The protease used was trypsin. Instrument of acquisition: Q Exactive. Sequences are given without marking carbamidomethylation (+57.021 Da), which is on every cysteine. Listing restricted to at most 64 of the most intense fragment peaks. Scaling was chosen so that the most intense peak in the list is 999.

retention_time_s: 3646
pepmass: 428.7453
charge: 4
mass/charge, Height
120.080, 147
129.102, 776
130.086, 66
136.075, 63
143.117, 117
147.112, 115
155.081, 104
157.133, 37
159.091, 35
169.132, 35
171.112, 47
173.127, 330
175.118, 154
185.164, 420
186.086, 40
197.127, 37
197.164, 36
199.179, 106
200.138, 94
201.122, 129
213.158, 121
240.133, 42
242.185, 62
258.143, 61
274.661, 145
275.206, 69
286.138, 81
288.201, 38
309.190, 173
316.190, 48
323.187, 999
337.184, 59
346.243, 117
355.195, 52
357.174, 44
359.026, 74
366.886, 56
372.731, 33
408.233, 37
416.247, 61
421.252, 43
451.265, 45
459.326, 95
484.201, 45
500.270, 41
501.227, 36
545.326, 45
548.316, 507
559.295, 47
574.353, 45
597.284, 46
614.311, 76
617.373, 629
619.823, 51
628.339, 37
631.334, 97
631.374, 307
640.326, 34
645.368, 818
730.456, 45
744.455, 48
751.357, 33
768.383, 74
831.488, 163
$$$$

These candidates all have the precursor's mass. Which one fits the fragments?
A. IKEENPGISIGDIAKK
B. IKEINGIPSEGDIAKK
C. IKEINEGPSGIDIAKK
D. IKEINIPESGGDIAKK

A fits best.

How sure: very high
Ion assignments: y1-H2O (129.102), y1-NH3 (130.086), y1 (147.112), b2 (242.185), y2 (275.206), y6++ (316.190), y3 (346.243), y11+++ (366.886), y7++ (372.731), y8++ (416.247), y4 (459.326), b4 (500.270), y5 (574.353), b5-NH3 (597.284), b5 (614.311), y6 (631.374), y7 (744.455), b7-NH3 (751.357), b7 (768.383), y8 (831.488)